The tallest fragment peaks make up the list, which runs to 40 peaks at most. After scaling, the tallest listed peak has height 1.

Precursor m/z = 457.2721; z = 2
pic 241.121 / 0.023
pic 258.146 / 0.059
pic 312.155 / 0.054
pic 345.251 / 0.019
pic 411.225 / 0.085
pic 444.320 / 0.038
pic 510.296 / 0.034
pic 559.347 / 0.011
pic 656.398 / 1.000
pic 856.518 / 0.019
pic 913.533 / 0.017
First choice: GK(+72.02)PDVVVK
Confidence: 75%
Labelled peaks:
m/z 656.398: y6
m/z 411.225: internal PDVV
m/z 258.146: b2
m/z 312.155: internal PDV
m/z 444.320: y4
m/z 510.296: internal PDVVV
m/z 241.121: b2-17
m/z 856.518: y7
m/z 345.251: y3
m/z 913.533: prec
m/z 559.347: y5

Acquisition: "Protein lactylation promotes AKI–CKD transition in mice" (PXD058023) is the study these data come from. The specimen is from Mus musculus. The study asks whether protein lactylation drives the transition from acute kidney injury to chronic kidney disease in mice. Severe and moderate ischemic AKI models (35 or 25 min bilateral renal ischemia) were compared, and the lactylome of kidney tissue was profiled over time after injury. The sample: material: kidney. Proteolysis: trypsin. Instrument: timsTOF Pro. Note that fragments of known charge are reported as if singly charged.